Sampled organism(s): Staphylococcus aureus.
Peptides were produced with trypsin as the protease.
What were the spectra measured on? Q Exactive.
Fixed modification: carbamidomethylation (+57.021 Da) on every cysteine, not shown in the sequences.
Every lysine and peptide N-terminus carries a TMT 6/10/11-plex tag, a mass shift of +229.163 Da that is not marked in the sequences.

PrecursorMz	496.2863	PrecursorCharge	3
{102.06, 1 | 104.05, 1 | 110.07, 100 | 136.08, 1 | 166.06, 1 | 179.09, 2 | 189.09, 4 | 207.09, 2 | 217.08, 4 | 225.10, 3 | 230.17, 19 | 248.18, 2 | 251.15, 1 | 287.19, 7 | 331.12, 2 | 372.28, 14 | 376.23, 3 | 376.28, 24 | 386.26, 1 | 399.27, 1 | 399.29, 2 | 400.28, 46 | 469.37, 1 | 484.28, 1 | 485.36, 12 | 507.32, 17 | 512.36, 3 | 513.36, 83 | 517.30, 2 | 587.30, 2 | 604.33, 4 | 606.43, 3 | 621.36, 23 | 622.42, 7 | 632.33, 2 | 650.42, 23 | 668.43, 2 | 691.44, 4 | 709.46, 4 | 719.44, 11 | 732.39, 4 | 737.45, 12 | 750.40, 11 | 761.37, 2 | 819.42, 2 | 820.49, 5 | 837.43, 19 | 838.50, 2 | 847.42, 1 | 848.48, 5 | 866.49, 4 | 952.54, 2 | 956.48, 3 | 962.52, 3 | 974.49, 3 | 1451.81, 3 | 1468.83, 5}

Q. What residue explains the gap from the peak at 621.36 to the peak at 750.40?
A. The residue mass of glutamate (E) is 129.04, which matches the gap of 129.04.

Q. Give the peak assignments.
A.
376.28  y1+ +K
507.32  y2+ +M
621.36  y3+ +N
750.40  y4+ +E
837.43  y5+ +S
974.49  y6+ +H
287.19  b1+ +G
400.28  b2+ +I
513.36  b3+ +I
650.42  b4+ +H
737.45  b5+ +S
866.49  b6+ +E
604.33  y3-NH3+
732.39  y4-H2O+
819.42  y5-H2O+
956.48  y6-H2O+
719.44  b5-H2O+
848.48  b6-H2O+
962.52  b7-H2O+
372.28  a2+
485.36  a3+
622.42  a4+
709.46  a5+
838.50  a6+
189.09  int(SE-CO)
207.09  int(HS-H2O)
217.08  int(SE)
225.10  int(HS)
251.15  int(IH)
331.12  int(SEN)
102.06  imm E
104.05  imm M
110.07  imm H
230.17  tag ion

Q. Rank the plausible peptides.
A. GIIHSENMK
Posterior probability: 99%
Other candidates: none

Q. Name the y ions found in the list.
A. y1, y2, y3, y4, y5 and y6.

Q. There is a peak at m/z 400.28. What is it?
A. Assignment for m/z 400.28: b2+, i.e. the first 2 residues (GI), charge 1+.

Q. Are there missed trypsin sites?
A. Count: 0.

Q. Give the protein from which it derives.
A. Sodium ABC transporter ATP-binding protein (TMSFP482_22130, A0A5S9EUL5), residues 242 to 250 (shared; other genes: 6).